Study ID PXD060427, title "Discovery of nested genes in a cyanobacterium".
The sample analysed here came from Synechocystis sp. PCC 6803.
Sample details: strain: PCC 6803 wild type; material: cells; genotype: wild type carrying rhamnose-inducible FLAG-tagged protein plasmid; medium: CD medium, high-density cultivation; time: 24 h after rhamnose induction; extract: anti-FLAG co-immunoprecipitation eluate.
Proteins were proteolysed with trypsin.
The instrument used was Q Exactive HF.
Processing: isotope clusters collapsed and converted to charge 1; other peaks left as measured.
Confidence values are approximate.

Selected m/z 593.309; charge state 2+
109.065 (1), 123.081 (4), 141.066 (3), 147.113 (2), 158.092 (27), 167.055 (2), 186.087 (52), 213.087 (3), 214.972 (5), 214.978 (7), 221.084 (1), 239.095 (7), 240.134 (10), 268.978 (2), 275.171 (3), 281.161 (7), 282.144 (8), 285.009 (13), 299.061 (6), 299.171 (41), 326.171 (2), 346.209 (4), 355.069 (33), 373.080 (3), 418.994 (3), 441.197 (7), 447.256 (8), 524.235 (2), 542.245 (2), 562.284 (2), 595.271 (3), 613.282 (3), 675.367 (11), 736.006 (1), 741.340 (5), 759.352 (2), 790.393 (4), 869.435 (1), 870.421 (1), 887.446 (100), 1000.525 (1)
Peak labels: 147.113 y1, 275.171 y2, 346.209 y3, 447.256 y4, 562.284 y5, 675.367 y6, 790.393 y7, 887.446 y8, 1000.525 y9, 186.087 b2, 299.171 b3, 869.435 y8-H2O, 870.421 y8-NH3, 281.161 b3-H2O, 282.144 b3-NH3, 158.092 a2, 213.087 PD internal, 326.171 IPD internal, 441.197 PDLD internal, 542.245 PDLDT internal, 613.282 PDLDTA internal
First choice: NAIPDLDTAQK
P(correct): 0.99
Also possible: nothing close
Formula: C50H84N14O19; Theoretical neutral mass: 1184.6037 Da; Explained intensity: 72%; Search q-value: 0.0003; Protein: Bicarbonate-binding protein CmpA (cmpA, Q55460); Measured neutral mass: 1184.603 Da; Order not shown by the fragments: N1-A2